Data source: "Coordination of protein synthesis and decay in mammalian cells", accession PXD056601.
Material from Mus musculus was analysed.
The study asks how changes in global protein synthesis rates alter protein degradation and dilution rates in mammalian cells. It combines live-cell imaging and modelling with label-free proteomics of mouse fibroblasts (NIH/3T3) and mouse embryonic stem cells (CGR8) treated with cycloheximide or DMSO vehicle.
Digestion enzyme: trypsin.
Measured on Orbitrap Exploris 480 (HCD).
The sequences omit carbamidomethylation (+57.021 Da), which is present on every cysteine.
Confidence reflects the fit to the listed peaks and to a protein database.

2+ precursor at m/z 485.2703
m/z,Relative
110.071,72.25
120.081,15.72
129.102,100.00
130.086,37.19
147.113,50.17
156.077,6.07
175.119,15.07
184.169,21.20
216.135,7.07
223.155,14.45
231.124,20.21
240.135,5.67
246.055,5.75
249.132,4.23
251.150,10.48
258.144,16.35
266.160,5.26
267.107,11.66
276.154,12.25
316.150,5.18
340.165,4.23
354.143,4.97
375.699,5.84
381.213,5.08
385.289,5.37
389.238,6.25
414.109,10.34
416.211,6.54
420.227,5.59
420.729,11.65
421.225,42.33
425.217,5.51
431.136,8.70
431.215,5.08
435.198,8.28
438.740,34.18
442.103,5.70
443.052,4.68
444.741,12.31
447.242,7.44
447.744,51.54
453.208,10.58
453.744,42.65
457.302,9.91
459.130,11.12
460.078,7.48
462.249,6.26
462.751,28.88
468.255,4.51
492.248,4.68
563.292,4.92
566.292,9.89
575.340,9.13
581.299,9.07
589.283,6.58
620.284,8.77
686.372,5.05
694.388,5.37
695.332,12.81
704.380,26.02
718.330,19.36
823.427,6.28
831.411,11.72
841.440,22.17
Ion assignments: 110.071 = H immonium; 129.102 = y1-H2O+; 130.086 = y1-NH3+; 147.113 = y1+; 249.132 = b2-NH3+; 258.144 = y2-H2O+; 266.160 = b2+; 276.154 = y2+; 316.150 = int. ESV; 389.238 = y3+; 421.225 = y7++; 453.208 = int. HESV; 563.292 = b5-H2O+; 575.340 = y5+; 581.299 = b5+; 686.372 = y6-H2O+; 694.388 = b6+; 704.380 = y6+; 823.427 = b7+; 841.440 = y7+
Peptide call: KHESVIEK [99%]
Calculated mass: 968.5291 Da; Mass error: -3.1 ppm; Matched intensity: 46%; Backbone bonds with an ion: 6 of 7; Protein match: Nucleolar complex protein 3 homolog (Noc3l, Q8VI84); Protein's organism: Mus musculus